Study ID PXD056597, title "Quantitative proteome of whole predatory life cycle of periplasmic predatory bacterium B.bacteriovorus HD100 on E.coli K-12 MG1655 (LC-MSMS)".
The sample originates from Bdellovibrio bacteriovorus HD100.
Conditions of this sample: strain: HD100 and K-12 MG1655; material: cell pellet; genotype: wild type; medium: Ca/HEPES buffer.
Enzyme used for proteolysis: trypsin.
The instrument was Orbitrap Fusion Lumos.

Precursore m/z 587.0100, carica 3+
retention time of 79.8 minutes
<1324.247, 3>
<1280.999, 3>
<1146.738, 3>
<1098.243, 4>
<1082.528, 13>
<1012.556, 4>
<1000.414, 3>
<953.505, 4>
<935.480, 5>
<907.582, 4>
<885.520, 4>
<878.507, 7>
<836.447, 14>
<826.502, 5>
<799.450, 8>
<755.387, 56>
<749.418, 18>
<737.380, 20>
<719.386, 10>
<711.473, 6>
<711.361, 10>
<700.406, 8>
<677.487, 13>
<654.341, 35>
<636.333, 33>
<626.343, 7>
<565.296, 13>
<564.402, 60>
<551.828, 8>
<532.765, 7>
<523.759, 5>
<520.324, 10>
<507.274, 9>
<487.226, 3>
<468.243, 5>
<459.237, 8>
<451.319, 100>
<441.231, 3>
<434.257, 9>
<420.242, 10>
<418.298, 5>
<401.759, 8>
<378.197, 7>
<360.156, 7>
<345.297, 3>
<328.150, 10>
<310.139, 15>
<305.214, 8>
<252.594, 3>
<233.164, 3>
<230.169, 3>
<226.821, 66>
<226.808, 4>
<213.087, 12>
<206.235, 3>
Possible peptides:
  (+304.21)-DSFTPTELLK(+304.21) [99%]
Modified residues: a TMTpro tag on the N-terminus and a TMTpro tag on K10 | Molecular formula: C68[13C]14H133N13[15N]4O24 | Calculated mass: 1758.0060 Da | Matched intensity: 57% | Bond coverage: 8 of 9 | Protein: Probable amino-acid ABC transporter (Bd1237, Q6MNL1) | Location: 137-146 | Neutral mass: 1758.008 Da | Residues the ladder does not order: T6-E7
Assignments: 305.214 whole tag, 310.139 int. PTE-H2O, 328.150 int. PTE, 420.242 b1, 441.231 int. PTEL, 451.319 y1, 507.274 b2, 564.402 y2, 626.343 a3, 636.333 b3-H2O, 654.341 b3, 677.487 y3, 737.380 b4-H2O, 755.387 b4, 907.582 y5, 935.480 b6-H2O, 1082.528 b7